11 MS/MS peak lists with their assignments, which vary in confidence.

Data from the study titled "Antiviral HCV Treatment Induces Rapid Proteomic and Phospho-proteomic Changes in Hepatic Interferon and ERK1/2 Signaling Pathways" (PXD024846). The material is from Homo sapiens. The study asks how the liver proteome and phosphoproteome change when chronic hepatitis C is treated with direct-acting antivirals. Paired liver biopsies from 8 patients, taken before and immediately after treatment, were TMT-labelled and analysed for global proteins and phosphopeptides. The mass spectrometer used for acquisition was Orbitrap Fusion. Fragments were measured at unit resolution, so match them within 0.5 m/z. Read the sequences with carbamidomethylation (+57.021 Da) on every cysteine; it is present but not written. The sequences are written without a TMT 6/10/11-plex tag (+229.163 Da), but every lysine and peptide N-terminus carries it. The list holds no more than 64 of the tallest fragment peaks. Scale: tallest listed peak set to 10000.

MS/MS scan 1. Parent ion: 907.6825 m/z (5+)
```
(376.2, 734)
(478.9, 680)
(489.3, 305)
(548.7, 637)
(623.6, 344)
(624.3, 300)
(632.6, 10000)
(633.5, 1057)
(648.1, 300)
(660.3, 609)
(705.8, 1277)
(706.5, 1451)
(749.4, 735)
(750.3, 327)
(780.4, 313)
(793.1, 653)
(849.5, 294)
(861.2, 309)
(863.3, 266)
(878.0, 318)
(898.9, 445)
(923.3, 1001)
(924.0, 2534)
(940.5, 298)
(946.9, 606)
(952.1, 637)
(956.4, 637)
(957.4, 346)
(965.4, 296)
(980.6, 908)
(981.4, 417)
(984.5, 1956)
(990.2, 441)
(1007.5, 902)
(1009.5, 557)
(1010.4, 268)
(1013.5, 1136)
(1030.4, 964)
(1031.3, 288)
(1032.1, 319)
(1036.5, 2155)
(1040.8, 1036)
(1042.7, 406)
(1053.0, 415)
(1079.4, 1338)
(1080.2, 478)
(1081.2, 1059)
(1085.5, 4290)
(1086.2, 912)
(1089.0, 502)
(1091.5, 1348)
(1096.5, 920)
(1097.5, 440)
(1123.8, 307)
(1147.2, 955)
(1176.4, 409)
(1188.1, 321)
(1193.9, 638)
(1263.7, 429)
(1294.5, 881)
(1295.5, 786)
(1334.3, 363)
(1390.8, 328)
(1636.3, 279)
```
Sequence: FTSSQTQSPTPPKPPS(ph)PSFELGLSSFPPLPGAAGNLK (75%); FTSSQTQSPTPPKPPSPS(ph)FELGLSSFPPLPGAAGNLK (15%); FTSSQTQSPT(ph)PPKPPSPSFELGLSSFPPLPGAAGNLK (5%)
Explained peaks under the best match:
376.2 → y1
489.3 → y2
660.3 → y4
956.4 → y8
478.9 → y8(2+)
1263.7 → y11
632.6 → y11(2+)
705.8 → y12(2+)
749.4 → y13(2+)
793.1 → y14(2+)
849.5 → y15(2+)
878.0 → y16(2+)
1081.2 → y27(3+)
780.4 → b5
1009.5 → b7
1096.5 → b8
1294.5 → b10
923.3 → b13(2+)
1334.3 → b20(2+)
1390.8 → b21(2+)
1079.4 → b8-NH3
1147.2 → b18-H3PO4(2+) or y29(3+)
957.4 → y8+i
1010.4 → b7+i
1097.5 → b8+i
1295.5 → b10+i

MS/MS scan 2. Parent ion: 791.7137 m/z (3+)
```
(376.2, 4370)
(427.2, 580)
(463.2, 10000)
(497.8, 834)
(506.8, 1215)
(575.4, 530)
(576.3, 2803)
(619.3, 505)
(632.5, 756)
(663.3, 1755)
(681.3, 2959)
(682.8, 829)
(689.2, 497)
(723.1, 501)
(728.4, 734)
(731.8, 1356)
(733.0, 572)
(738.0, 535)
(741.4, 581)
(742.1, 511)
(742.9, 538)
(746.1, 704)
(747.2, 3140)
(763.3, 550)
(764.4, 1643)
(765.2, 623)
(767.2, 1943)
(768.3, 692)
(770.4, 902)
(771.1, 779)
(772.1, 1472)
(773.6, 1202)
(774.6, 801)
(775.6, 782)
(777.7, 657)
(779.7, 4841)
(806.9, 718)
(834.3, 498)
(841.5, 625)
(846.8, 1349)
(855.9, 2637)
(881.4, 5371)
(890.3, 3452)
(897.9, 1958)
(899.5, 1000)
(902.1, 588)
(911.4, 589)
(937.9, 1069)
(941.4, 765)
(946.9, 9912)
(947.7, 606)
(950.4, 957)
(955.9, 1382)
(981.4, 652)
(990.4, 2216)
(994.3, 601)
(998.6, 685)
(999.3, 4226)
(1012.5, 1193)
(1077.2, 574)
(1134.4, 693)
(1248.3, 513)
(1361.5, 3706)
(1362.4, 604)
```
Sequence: ETS(ph)FGSSENITM(ox)TSLSK (50%); ET(ph)SFGSSENITM(ox)TSLSK (25%); ETSFGS(ph)SENITM(ox)TSLSK (15%); ETSFGSS(ph)ENITM(ox)TSLSK (5%)
Explained peaks under the best match:
376.2 → y1
463.2 → y2
576.3 → y3
663.3 → y4
764.4 → y5
911.4 → y6
1012.5 → y7
506.8 → y7(2+)
728.4 → y11(2+)
772.1 → y12(2+)
1134.4 → b8
1248.3 → b9
1361.5 → b10
681.3 → b10(2+)
731.8 → b11(2+)
855.9 → b13(2+)
899.5 → b14(2+)
955.9 → b15(2+)
999.3 → b16(2+)
682.8 → b11-H3PO4(2+)
806.9 → b13-H3PO4(2+)
846.8 → b13-H2O(2+)
946.9 → b15-H2O(2+)
950.4 → b16-H3PO4(2+)
990.4 → b16-H2O(2+)
890.3 → b14-H2O(2+) or a6
1362.4 → b10+i

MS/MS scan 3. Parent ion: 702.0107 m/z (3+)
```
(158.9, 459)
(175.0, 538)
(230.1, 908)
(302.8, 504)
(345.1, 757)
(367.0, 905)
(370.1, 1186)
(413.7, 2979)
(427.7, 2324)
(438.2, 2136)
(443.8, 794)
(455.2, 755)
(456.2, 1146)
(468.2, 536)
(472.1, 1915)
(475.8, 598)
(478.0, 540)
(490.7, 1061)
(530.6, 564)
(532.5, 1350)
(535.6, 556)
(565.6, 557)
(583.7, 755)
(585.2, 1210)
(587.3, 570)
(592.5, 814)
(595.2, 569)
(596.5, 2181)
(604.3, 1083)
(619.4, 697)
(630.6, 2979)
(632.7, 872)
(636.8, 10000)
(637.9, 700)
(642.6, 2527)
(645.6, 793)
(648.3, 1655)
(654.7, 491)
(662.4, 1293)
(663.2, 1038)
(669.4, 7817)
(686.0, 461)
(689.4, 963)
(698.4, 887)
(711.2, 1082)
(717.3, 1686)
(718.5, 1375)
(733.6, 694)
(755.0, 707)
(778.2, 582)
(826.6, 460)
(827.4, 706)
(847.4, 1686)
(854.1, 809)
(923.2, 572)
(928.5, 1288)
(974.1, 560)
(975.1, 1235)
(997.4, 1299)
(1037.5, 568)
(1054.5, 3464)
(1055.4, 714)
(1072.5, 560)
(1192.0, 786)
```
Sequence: HAPS(ph)LHGS(ph)TELLPLSR (98%)
Explained peaks:
175.0 → y1
472.1 → y4
585.2 → y5
698.4 → y6
827.4 → y7
928.5 → y8
645.6 → y11(2+)
367.0 → b1
438.2 → b2
455.2 → y4-NH3
1054.5 → y10-H3PO4
596.5 → y11-H3PO4(2+)
604.3 → b4-H3PO4
302.8 → b4-H3PO4(2+)
717.3 → b5-H3PO4
427.7 → b6-H3PO4(2+)
654.7 → b10-H3PO4(2+)
711.2 → b11-H3PO4(2+)
636.8 → y11-NH3(2+) or y11-H2O(2+)
669.4 → precursor-H3PO4(3+)
1055.4 → y10-H3PO4+i

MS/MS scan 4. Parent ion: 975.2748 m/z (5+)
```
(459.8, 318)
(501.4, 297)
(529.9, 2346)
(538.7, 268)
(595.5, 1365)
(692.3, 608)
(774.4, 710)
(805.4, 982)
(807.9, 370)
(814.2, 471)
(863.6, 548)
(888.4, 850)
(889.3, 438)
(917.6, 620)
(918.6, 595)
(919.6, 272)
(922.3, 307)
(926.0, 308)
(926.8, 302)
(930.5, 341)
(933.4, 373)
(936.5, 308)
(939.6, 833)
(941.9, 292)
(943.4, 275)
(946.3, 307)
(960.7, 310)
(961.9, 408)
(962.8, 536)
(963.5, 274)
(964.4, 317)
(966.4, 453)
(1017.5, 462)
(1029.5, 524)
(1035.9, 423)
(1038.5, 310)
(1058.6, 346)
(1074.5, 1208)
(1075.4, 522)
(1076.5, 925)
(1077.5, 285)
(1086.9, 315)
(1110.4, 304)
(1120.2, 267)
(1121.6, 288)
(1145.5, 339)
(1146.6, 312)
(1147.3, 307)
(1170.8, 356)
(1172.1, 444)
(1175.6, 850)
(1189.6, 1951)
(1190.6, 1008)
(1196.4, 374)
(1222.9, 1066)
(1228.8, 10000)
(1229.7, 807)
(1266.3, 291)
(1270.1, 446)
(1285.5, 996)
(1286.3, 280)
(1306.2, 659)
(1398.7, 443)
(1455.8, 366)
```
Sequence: not identified

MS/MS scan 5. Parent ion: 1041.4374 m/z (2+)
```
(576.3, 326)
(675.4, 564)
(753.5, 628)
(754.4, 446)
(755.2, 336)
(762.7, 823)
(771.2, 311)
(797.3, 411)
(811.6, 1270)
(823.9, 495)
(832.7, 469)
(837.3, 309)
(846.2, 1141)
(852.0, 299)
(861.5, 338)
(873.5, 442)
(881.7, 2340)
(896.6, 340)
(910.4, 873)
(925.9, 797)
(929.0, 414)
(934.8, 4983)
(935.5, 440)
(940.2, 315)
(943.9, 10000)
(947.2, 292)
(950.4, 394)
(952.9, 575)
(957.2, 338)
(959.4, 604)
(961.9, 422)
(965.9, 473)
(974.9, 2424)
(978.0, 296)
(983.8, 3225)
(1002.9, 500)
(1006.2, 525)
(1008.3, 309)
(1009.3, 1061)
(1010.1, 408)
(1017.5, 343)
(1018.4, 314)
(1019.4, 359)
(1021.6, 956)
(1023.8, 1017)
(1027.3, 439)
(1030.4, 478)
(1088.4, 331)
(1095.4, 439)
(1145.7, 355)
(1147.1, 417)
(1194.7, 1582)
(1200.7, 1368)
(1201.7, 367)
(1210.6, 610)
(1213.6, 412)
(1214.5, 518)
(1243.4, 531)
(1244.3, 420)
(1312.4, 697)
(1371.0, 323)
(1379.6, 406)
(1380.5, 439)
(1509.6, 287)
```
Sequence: not identified

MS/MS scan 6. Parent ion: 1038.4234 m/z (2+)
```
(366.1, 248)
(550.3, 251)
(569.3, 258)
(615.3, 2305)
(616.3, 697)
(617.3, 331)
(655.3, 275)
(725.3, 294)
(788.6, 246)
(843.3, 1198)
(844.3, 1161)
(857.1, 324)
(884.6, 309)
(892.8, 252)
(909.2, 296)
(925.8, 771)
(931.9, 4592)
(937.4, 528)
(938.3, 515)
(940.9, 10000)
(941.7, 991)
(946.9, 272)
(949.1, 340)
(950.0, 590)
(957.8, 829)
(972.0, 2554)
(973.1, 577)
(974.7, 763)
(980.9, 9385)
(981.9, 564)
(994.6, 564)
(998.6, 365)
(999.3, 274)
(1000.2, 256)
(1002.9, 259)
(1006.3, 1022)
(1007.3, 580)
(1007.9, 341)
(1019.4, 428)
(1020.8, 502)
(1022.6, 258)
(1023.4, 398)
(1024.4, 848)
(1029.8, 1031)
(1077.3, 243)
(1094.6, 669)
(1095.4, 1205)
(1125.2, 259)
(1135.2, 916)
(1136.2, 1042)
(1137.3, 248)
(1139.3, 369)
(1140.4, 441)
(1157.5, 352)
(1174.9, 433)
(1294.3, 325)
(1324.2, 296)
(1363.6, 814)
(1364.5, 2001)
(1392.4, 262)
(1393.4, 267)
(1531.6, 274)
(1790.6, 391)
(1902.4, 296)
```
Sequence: not identified

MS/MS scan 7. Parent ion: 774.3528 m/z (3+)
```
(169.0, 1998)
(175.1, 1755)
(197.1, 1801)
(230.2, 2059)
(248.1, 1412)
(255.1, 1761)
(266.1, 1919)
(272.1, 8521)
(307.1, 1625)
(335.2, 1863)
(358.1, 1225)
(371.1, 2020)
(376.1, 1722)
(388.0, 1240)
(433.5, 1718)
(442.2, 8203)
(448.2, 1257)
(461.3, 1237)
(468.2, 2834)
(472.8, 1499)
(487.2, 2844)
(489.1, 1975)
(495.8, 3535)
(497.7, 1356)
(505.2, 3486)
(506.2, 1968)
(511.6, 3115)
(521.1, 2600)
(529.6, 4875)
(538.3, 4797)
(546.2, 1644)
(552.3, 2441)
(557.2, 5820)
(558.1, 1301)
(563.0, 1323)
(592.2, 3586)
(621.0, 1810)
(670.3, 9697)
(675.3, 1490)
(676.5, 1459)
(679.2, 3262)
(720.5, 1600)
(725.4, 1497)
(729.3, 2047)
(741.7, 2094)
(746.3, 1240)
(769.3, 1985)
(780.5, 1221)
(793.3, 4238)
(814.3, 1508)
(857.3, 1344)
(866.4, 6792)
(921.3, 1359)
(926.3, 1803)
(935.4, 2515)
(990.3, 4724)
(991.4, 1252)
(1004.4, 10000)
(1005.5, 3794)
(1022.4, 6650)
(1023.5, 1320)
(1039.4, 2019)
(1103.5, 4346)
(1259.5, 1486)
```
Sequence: AGM(ox)SSNQS(ph)ISS(ph)PVLDAVPR (95%)
Explained peaks:
175.1 → y1
272.1 → y2
371.1 → y3
442.2 → y4
557.2 → y5
670.3 → y6
769.3 → y7
866.4 → y8
358.1 → b2
505.2 → b3
592.2 → b4
679.2 → b5
793.3 → b6
921.3 → b7
255.1 → y2-NH3
935.4 → y9-H3PO4
468.2 → y9-H3PO4(2+)
511.6 → y10-H3PO4(2+)
487.2 → b3-H2O
990.3 → b8-H3PO4
1103.5 → b9-H3PO4 or y10-NH3
741.7 → precursor-H3PO4(3+)
558.1 → y5+i
991.4 → b8-H3PO4+i

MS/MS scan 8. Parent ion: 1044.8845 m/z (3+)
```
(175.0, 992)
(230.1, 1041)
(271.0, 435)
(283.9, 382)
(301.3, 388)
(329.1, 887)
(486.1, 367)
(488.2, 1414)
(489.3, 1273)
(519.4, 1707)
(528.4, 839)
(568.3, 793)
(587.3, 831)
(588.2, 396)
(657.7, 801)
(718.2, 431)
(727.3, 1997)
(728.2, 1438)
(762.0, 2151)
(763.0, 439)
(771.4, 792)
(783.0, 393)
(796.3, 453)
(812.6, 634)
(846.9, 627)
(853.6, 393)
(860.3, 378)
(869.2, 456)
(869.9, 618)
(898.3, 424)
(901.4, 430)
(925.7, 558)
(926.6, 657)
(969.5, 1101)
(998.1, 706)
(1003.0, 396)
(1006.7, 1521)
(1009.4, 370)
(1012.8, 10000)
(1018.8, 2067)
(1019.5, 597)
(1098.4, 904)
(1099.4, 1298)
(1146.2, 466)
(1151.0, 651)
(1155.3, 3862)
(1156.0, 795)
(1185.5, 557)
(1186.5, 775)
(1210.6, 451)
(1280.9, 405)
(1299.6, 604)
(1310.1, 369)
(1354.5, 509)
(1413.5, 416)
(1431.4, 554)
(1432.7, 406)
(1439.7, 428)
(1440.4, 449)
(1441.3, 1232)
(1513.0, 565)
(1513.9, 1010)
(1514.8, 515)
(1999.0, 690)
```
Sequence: no peptide assigned

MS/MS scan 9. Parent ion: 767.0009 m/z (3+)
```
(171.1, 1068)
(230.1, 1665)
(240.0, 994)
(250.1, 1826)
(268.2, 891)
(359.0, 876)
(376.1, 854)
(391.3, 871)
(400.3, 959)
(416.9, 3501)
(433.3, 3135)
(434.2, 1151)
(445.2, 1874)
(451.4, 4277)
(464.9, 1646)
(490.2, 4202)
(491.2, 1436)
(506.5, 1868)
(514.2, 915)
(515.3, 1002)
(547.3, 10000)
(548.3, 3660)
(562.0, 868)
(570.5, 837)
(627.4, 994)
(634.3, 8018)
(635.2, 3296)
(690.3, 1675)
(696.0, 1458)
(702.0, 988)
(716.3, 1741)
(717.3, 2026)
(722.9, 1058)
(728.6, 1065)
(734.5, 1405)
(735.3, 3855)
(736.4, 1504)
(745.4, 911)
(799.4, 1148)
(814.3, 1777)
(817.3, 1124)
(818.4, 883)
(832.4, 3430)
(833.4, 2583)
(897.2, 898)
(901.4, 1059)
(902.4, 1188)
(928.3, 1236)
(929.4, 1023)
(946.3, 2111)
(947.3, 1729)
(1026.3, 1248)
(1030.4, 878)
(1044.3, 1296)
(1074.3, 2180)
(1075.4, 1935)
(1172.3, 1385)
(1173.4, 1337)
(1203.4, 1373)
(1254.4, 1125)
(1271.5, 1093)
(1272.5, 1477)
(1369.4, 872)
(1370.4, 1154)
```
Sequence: SQS(ph)SDTEQQS(ph)PTSGGGK (55%); SQSS(ph)DTEQQS(ph)PTSGGGK (35%); S(ph)QSSDTEQQS(ph)PTSGGGK (5%)
Explained peaks under the best match:
376.1 → y1
433.3 → y2
490.2 → y3
547.3 → y4
634.3 → y5
735.3 → y6
832.4 → y7
416.9 → y7(2+)
928.3 → y15(2+)
445.2 → b2
814.3 → b5
1044.3 → b7
1172.3 → b8
901.4 → y8-H3PO4
451.4 → y8-H3PO4(2+)
515.3 → y9-H3PO4(2+)
514.2 → b3-H3PO4
716.3 → b5-H3PO4
817.3 → b6-H3PO4
946.3 → b7-H3PO4
1026.3 → b7-H2O
434.2 → y2+i
491.2 → y3+i
548.3 → y4+i
635.2 → y5+i
736.4 → y6+i

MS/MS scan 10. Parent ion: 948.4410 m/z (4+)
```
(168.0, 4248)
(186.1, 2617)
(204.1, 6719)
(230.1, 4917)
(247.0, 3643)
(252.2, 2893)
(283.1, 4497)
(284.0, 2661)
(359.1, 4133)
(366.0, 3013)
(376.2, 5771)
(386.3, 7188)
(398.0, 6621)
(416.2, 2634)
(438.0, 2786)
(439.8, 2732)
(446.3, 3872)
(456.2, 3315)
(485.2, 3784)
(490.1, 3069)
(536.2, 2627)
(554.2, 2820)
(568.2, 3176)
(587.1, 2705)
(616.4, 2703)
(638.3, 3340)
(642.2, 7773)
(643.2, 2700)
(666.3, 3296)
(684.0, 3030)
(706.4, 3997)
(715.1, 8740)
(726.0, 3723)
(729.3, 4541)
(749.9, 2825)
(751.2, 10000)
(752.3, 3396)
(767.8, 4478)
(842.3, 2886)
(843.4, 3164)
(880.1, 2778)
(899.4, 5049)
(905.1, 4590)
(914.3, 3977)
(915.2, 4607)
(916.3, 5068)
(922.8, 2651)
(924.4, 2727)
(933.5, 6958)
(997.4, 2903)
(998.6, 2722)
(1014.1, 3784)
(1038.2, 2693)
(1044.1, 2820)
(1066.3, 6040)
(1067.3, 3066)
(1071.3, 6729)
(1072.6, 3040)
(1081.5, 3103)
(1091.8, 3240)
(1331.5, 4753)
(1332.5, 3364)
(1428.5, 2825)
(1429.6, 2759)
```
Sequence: no peptide assigned

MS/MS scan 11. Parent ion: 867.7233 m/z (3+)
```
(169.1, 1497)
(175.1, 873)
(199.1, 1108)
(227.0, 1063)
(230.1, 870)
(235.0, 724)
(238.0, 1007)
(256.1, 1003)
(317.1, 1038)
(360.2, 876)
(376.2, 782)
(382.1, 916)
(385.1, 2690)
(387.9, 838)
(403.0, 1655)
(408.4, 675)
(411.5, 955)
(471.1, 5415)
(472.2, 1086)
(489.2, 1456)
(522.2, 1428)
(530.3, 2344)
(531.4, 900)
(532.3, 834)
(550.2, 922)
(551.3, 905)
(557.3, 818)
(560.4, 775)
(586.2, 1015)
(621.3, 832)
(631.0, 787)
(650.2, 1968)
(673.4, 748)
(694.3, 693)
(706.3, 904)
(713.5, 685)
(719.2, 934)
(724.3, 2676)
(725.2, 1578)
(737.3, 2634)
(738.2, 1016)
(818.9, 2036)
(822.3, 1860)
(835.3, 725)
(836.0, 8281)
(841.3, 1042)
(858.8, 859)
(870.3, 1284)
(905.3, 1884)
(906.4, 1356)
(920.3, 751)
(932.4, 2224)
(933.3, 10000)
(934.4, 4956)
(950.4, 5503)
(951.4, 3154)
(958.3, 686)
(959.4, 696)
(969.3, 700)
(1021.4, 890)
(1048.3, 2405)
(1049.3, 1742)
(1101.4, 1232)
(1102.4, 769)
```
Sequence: SAM(ox)DSPVPASM(ox)FAPEPSS(ph)PGAAR (90%); SAM(ox)DSPVPASM(ox)FAPEPS(ph)SPGAAR (5%)
Explained peaks under the best match:
175.1 → y1
471.1 → y5
725.2 → y7
822.3 → y8
951.4 → y9
1048.3 → y10
560.4 → y11(2+)
650.2 → b4
737.3 → b5
933.3 → b7
724.3 → y8-H3PO4
950.4 → y10-H3PO4
1021.4 → y11-H3PO4
719.2 → b5-H2O
317.1 → y3 or b1
1101.4 → b9 or y11-H2O
472.2 → y5+i
738.2 → b5+i
934.4 → b7+i
1049.3 → y10+i